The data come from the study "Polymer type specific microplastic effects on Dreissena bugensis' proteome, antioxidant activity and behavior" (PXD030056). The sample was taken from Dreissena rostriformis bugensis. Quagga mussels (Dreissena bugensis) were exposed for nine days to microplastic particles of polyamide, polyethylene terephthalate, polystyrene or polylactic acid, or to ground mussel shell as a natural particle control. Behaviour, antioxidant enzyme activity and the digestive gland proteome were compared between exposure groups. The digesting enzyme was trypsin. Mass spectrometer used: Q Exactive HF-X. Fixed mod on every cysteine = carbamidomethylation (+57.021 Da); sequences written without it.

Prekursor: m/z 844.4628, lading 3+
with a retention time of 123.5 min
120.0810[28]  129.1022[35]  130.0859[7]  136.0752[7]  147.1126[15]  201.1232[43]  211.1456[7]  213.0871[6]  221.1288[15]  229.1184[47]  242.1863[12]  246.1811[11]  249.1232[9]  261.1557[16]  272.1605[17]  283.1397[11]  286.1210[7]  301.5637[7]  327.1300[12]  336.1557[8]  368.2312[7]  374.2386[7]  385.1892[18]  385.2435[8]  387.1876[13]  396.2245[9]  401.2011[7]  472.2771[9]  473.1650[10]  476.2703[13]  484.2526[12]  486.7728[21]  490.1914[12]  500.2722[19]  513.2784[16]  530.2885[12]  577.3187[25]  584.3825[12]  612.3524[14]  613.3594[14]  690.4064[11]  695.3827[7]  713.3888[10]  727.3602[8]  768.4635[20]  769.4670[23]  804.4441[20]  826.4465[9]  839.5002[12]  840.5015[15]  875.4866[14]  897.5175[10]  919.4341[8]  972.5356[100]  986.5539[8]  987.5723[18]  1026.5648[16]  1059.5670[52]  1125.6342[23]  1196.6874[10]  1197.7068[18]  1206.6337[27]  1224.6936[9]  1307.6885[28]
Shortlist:
1) VETGILKPGMVVTFSPANITTEVK | 99%
Molecular formula: C114H191N27O35S; Matched intensity: 69%; Backbone bonds with an ion: 17 of 23; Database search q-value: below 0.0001; Measured neutral mass: 2530.367 Da; Residues the ladder does not order: V1-E2, T3-G4, K7-M10, T21-E22
Peak labels:
147.11,y1
246.18,y2
476.27,y4
577.32,y5
690.41,y6
804.44,y7
875.49,y8
972.54,y9
486.77,y9++
1059.57,y10
530.29,y10++
1206.63,y11
1307.69,y12
229.12,b2
387.19,b4
500.27,b5
613.36,b6
1026.56,b10
1125.63,b11
1224.69,b12
129.10,y1-H2O
130.09,y1-NH3
201.12,a2
472.28,a5
221.13,int(TF-CO)
242.19,int(LK)
249.12,int(TF)
272.16,int(TGI)
283.14,int(PAN)
286.12,int(PGM)
336.16,int(TFS)
385.19,int(PGMV)
385.24,int(TGIL)
396.22,int(PANI)
401.20,int(ETGI)
120.08,Imm-F